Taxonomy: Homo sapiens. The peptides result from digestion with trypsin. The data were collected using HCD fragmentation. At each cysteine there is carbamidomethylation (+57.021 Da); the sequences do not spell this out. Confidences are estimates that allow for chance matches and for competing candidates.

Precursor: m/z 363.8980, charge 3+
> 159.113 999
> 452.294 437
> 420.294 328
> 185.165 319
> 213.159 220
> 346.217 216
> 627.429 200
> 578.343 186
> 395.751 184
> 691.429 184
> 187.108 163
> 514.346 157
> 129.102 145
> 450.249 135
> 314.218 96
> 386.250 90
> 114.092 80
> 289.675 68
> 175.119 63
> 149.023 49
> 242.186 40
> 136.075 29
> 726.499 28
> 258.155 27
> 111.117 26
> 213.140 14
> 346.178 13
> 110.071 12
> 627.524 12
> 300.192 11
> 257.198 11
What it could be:
1. SVLVIKKM(+15.99)R	99%
PTMs: oxidation on M8
Elemental formula: C48H92N14O12S
Monoisotopic mass: 1088.6740 Da
Backbone bonds with an ion: 6 of 8
Protein: NAD kinase (NADK, O95544)
Position in protein: 106-114
Taxon: Homo sapiens
Order not fixed by the main ion series: S1-V2, K7-M8
Annotation:
m/z 159.113: a_2+
m/z 175.119: y_1+
m/z 185.165: int(VL-CO)
m/z 187.108: b_2+
m/z 213.159: int(VL)
m/z 242.186: int(IK)
m/z 257.198: int(KK)
m/z 258.155: y_2-CH4SO+
m/z 289.675: y_4++
m/z 300.192: b_3+
m/z 314.218: y_5-CH4SO++
m/z 346.217: y_5++
m/z 386.250: y_3-CH4SO+
m/z 395.751: y_6++
m/z 420.294: y_7-CH4SO++
m/z 450.249: y_3+
m/z 452.294: y_7++
m/z 514.346: y_4-CH4SO+
m/z 578.343: y_4+
m/z 627.429: y_5-CH4SO+
m/z 691.429: y_5+
m/z 726.499: y_6-CH4SO+